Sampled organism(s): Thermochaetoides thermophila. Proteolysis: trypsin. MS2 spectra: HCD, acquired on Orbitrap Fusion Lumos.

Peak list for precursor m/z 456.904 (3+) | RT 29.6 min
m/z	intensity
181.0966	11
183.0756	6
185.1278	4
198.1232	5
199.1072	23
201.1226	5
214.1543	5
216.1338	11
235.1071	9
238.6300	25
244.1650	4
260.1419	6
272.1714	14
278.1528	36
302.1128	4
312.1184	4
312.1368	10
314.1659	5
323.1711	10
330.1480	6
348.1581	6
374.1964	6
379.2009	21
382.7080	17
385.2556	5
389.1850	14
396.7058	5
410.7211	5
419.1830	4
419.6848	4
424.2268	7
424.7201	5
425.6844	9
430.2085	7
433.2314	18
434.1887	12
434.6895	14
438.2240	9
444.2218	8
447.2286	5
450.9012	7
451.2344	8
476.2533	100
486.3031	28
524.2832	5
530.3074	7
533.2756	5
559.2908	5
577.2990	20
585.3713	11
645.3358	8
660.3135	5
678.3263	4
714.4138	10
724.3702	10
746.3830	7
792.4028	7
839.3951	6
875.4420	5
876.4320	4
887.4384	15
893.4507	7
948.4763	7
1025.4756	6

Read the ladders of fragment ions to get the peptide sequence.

The precursor ion at m/z 456.904 carries charge 3+, so its neutral mass is 1367.690 Da.

Starting from water plus a proton (19.018), the y series reads from the C-terminus:
y2 278.1528: +259.1350 = a mass that would fit K + M
y3 379.2009: +101.0481 = T
y4 476.2533: +97.0524 = P
y5 577.2990: +101.0457 = T
y6 724.3702: +147.0712 = F
y7 839.3951: +115.0249 = D
y8 1025.4756: +186.0805 = W
How far from the last y ion to MH+? 343.22 = residues not identified by this step

b-ion ladder, read starting at the N-terminus, from a single proton (1.007):
b2 216.1338: +215.1265 = a mass that would fit K + S
b4 530.3074: +314.1736 = a mass that would fit K + W
b5 645.3358: +115.0284 = D
b6 792.4028: +147.0670 = F
b7 893.4507: +101.0479 = T

Joining the ladders at b 216.1338 and y 1025.4756: 128.10 = K

These singly charged ions give only part of the sequence: [215.1265 Da]KWDFTPT[259.1350 Da].

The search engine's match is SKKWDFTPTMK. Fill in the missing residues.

SK accounts for the 215.1265 gap (calc. 215.127).
MK accounts for the 259.1350 gap (calc. 259.135).
Whole peptide: calculated 1367.691 Da, measured 1367.690.

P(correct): 99%
Ion assignments: y3-H2O^2 = 181.0966 | b2-H2O = 198.1232 | b2-NH3 = 199.1072 | b2 = 216.1338 | y4^2 = 238.6300 | y2-H2O = 260.1419 | y2 = 278.1528 | int(WD) = 302.1128 | int(PTM-H2O) = 312.1368 | b5-H2O^2 = 314.1659 | b5^2 = 323.1711 | int(PTM) = 330.1480 | y3 = 379.2009 | b6^2 = 396.7058 | int(KWD) = 430.2085 | b7-H2O^2 = 438.2240 | b7^2 = 447.2286 | p-H2O^3 = 450.9012 | p-H2O^3 M+1 = 451.2344 | y4 = 476.2533 | b4 = 530.3074 | y5-H2O = 559.2908 | y5 = 577.2990 | b5 = 645.3358 | y6 = 724.3702 | b6 = 792.4028 | y7 = 839.3951 | b7-H2O = 875.4420 | b7-NH3 = 876.4320 | b7 = 893.4507 | y8 = 1025.4756